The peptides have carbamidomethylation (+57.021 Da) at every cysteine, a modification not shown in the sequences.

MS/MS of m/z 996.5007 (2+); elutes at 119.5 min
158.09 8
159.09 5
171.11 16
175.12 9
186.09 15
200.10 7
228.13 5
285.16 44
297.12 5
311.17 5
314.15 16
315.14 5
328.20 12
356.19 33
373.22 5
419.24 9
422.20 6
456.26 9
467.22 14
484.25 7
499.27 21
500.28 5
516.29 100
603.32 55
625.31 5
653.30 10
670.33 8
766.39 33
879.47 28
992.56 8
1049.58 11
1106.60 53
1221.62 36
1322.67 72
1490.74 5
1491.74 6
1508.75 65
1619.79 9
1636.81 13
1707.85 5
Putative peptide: GLNAQWTDGGLLYSPPFR 0.99
Mods: none | Intensity explained: 96% | Bond coverage: 15 of 17 | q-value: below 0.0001 | Protein match: Glutamate/glutamine/aspartate/asparagine ABC transporter, periplasmic substrate-binding protein (SPO0519, Q5LW24) | Position in protein: 363-380 | Neutral mass: 1990.987 Da | Residues whose order the peaks leave open: G1-L2, P16-F17
Peak identities: y(4)+ 516.29, y(12)+ 1322.67, y(13)+ 1508.75, y(5)+ 603.32, y(10)+ 1106.60, b(3)+ 285.16, y(11)+ 1221.62, y(6)+ 766.39, b(4)+ 356.19, y(7)+ 879.47, y(4)-NH3+ 499.27, NAQ internal 314.15, b(2)+ 171.11, NA internal 186.09, b(5)-NH3+ 467.22, y(14)+ 1636.81, a(4)+ 328.20, y(9)+ 1049.58, b(6)-NH3+ 653.30, a(5)+ 456.26, y(14)-NH3+ 1619.79, y(1)+ 175.12, y(3)+ 419.24, y(8)+ 992.56, b(6)+ 670.33, y(1)-NH3+ 158.09, b(5)+ 484.25, AQ internal 200.10, y(13)-H2O+ M+1 1491.74, QW internal 315.14, imm(W) 159.09, y(15)+ 1707.85, LN internal 228.13, y(13)-H2O+ 1490.74

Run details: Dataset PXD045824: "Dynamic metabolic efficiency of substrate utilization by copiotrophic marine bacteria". The study's record names Alteromonas macleodii and Ruegeria pomeroyi DSS-3. Sample details: strain: DSS-3; material: cells; medium: acetate. Protease used: trypsin. MS instrument: Orbitrap Fusion.